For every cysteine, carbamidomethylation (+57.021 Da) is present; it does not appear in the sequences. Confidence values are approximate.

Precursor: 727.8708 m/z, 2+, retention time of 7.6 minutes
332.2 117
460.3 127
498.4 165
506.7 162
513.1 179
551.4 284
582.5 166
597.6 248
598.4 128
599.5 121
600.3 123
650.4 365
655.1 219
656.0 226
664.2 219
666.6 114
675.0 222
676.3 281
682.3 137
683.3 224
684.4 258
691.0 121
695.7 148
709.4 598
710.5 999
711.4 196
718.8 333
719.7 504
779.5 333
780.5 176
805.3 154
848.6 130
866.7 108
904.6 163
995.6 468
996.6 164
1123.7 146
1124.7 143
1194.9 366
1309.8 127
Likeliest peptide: SHRAVVESEQANK (confidence 0.99)
Formula: C59H99N21O22 | Theoretical neutral mass: 1453.7274 Da | Mass error: -0.2 ppm | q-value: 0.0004 | Protein's organism: Bacillus subtilis | Cleavage: one end was not made by the enzyme
Ion assignments:
- 995.6: b9+
- 1194.9: b11+
- 650.4: b6+
- 718.8: precursor-H2O++
- 779.5: b7+
- 551.4: b5+
- 676.3: y6+
- 684.4: y12++
- 655.1: b12++
- 780.5: b7+ isotope
- 498.4: b9++
- 996.6: b9+ isotope
- 904.6: y8+
- 805.3: y7+
- 1123.7: b10+
- 848.6: b8-H2O+
- 460.3: y4+
- 332.2: y3+

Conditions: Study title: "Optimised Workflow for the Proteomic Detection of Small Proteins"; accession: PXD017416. Derived from Bacillus subtilis subsp. subtilis str. 168. Sample conditions: strain: 168 trp+; material: cells (intracellular proteins); extract: Lys-C digest; method: LTQ Orbitrap Elite, CID. Fragment ions were generated by CID. Fragment tolerance: 0.5 m/z.